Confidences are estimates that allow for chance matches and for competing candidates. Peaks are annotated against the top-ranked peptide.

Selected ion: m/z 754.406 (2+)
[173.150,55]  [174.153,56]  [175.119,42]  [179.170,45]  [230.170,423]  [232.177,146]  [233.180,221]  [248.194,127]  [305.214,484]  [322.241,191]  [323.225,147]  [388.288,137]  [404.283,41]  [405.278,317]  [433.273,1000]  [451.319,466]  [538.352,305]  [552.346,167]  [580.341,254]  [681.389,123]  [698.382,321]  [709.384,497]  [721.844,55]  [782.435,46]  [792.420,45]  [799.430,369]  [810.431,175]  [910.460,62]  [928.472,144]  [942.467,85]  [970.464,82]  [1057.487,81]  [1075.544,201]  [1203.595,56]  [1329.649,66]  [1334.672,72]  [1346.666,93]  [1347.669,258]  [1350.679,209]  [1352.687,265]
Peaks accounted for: 451.319 y1+, 538.352 y2+, 698.382 y3+, 799.430 y4+, 928.472 y5+, 1075.544 y6+, 433.273 b1+, 580.341 b2+, 709.384 b3+, 810.431 b4+, 970.464 b5+, 1057.487 b6+, 910.460 y5-H2O+, 792.420 b4-H2O+, 405.278 a1+, 552.346 a2+, 681.389 a3+, 782.435 a4+, 942.467 a5+, 305.214 whole tag
Rank 1: [+304.2071]-QFETC[+57.0215]SK[+304.2071]
Confidence in the match: confident
Explained intensity: 66% | Cleavages seen: 6 of 6 | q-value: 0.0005 | Organism: Rattus norvegicus | Measured neutral mass: 1506.797 Da

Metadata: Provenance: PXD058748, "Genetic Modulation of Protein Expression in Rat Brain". Biological source: Rattus norvegicus. Enzyme used for proteolysis: trypsin. MS instrument: Orbitrap Fusion | fragmentation: HCD.